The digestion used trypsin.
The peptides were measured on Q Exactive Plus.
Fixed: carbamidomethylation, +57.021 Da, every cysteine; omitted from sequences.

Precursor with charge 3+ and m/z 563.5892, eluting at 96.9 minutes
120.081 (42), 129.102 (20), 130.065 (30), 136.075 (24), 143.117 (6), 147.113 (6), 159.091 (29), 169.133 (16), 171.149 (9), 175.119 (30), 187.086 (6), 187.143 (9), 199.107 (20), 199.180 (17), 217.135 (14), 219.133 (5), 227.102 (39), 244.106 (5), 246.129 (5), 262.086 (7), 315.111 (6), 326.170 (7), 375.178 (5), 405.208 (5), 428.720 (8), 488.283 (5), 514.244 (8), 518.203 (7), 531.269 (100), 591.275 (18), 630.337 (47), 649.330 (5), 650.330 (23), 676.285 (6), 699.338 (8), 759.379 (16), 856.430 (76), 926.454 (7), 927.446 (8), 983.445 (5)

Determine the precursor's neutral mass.
The neutral mass is 1687.746 Da, from (m/z − 1.00728) × 3.

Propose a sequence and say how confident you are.
  CTAQGWEPEVPCVR, probability 0.99

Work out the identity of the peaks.
159.091 [imm W], 175.119 [y1], 199.107 [int. EP-CO], 227.102 [int. EP], 244.106 [int. GW], 262.086 [b2], 315.111 [b3-H2O], 326.170 [int. PEV], 428.720 [y7(2+)], 514.244 [y4-NH3], 518.203 [b5], 531.269 [y4], 630.337 [y5], 759.379 [y6], 856.430 [y7]

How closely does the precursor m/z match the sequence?
The calculated m/z is 563.5888, so the error is +0.7 ppm.

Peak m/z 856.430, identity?
m/z 856.430 is due to y7, that is, the last 7 residues (PEVPCVR), charge 1+.

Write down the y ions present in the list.
y1, y4, y5, y6 and y7.